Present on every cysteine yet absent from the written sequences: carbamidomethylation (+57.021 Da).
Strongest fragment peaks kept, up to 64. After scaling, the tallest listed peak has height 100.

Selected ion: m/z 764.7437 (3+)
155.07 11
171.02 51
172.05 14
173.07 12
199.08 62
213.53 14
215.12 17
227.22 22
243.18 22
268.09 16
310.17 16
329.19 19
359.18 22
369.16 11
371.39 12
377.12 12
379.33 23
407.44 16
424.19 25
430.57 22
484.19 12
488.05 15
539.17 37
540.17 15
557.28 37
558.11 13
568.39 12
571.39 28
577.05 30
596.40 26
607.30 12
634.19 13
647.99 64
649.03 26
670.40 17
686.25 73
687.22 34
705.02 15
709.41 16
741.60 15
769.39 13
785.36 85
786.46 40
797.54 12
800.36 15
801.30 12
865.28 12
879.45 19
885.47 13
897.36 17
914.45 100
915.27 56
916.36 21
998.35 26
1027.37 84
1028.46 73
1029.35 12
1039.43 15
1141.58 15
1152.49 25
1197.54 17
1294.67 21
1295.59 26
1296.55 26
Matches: {"VVTSGIIVDNPGLLEVFDNYK": "99%"}
Mods: none; Calculated monoisotopic mass: 2291.2049 Da; Matched intensity: 60%; Cleavages seen: 15 of 20; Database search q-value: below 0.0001; Protein match: 2-hydroxyglutaryl-CoA dehydratase D-component (hgdB, D6GTN6); Residues: 235-255; Observed mass: 2291.209 Da; Order not fixed by the main ion series: T3-I6, Y20-K21
Marked peaks: 171.02 = a2, 199.08 = b2, 310.17 = y2, 359.18 = a4, 369.16 = b4-H2O, 424.19 = y3, 539.17 = y4, 540.17 = y4 13C, 557.28 = b6, 558.11 = b6 13C, 577.05 = b12^2, 647.99 = y11^2, 670.40 = b7, 686.25 = y5, 687.22 = y5 13C, 705.02 = y12^2, 769.39 = b8, 785.36 = y6, 786.46 = y6 13C, 897.36 = y7-NH3, 914.45 = y7, 915.27 = y7 13C, 998.35 = b10, 1027.37 = y8, 1152.49 = b12, 1197.54 = y10, 1294.67 = y11

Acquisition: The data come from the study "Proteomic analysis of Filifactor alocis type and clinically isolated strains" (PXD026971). organism=Filifactor alocis. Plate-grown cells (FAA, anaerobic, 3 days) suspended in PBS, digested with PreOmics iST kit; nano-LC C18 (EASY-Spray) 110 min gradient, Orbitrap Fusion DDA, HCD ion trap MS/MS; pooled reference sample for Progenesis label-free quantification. Digestion protease: trypsin. These are HCD spectra acquired on Orbitrap Fusion. Low-resolution MS/MS; allow 0.5 m/z on fragment masses.